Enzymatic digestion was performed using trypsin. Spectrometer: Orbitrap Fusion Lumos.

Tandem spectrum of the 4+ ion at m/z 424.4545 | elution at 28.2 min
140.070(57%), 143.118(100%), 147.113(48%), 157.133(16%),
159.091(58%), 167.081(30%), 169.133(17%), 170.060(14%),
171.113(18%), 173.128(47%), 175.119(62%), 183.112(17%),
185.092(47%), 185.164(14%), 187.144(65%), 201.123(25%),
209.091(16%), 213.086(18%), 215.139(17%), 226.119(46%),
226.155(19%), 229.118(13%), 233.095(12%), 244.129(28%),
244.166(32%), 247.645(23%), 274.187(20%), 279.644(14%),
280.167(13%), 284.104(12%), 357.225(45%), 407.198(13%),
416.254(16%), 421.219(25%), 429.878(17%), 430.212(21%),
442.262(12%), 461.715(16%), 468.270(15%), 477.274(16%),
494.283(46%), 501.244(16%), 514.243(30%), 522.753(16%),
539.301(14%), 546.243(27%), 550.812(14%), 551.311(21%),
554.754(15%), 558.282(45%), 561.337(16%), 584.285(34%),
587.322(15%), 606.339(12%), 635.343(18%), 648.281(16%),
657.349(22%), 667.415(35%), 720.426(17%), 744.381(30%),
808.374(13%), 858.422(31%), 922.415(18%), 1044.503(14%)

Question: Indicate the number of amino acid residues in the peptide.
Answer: 13 residues long.

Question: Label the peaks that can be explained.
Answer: 159.091 imm(W); 175.119 y1; 213.086 b2-H2O; 247.645 y4-CH4SO++; 274.187 y2; 279.644 y4++; 357.225 y3-CH4SO; 421.219 y3; 430.212 int(DKW); 461.715 y7++; 494.283 y4-CH4SO; 522.753 y8-CH4SO++; 546.243 y8-NH3++; 554.754 y8++; 558.282 y4; 657.349 y5-CH4SO; 744.381 y6-CH4SO; 808.374 y6; 858.422 y7-CH4SO; 922.415 y7; 1044.503 y8-CH4SO

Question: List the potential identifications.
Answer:
1) ETIDKWNSYHM[+15.9949]VR (prob. 99%)

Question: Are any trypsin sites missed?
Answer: 1, namely after K5.

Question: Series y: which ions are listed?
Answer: y1, y2, y3, y4, y6, y7 and y8.